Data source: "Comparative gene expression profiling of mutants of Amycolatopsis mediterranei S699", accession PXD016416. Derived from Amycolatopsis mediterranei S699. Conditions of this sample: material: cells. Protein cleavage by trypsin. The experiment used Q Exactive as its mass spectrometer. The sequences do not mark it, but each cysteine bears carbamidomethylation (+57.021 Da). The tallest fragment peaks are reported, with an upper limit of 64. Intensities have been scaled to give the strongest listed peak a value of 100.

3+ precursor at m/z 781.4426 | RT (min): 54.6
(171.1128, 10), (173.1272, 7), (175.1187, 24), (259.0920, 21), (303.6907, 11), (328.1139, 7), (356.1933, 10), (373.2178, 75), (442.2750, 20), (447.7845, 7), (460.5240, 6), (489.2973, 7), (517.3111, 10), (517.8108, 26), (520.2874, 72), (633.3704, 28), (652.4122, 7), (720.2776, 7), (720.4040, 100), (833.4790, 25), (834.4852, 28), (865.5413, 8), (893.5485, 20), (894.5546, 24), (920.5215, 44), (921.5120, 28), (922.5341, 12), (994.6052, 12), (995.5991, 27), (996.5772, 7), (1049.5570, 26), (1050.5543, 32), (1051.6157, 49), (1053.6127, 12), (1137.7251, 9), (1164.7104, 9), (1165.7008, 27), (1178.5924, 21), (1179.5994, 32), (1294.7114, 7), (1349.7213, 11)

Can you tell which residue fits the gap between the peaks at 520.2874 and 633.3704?
Peak-to-peak difference 113.0830; matches leucine or isoleucine (L/I), residue mass 113.0841.

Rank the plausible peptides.
ATLRPIQLTGLEESLSLFPTR
How sure: 0.99

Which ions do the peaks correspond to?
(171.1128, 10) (int GL), (173.1272, 7) (unassigned), (175.1187, 24) (y1+), (259.0920, 21) (int EE), (303.6907, 11) (unassigned), (328.1139, 7) (unassigned), (356.1933, 10) (y3-NH3+), (373.2178, 75) (y3+), (442.2750, 20) (b4+), (447.7845, 7) (unassigned), (460.5240, 6) (unassigned), (489.2973, 7) (b9-NH3++), (517.3111, 10) (b10-H2O++), (517.8108, 26) (b10-NH3++), (520.2874, 72) (y4+), (633.3704, 28) (y5+), (652.4122, 7) (b6+), (720.2776, 7) (unassigned), (720.4040, 100) (y6+), (833.4790, 25) (y7+), (834.4852, 28) (unassigned), (865.5413, 8) (unassigned), (893.5485, 20) (b8+), (894.5546, 24) (unassigned), (920.5215, 44) (y8+), (921.5120, 28) (unassigned), (922.5341, 12) (unassigned), (994.6052, 12) (b9+), (995.5991, 27) (unassigned), (996.5772, 7) (unassigned), (1049.5570, 26) (y9+), (1050.5543, 32) (y9+ M+1), (1051.6157, 49) (b10+), (1053.6127, 12) (unassigned), (1137.7251, 9) (unassigned), (1164.7104, 9) (b11+), (1165.7008, 27) (unassigned), (1178.5924, 21) (y10+), (1179.5994, 32) (unassigned), (1294.7114, 7) (unassigned), (1349.7213, 11) (unassigned)

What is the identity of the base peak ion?
m/z 720.4040 is identified as y6+, representing the last 6 residues (SLFPTR), charge 1+.

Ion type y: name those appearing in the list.
y1, y3, y4, y5, y6, y7, y8, y9 and y10.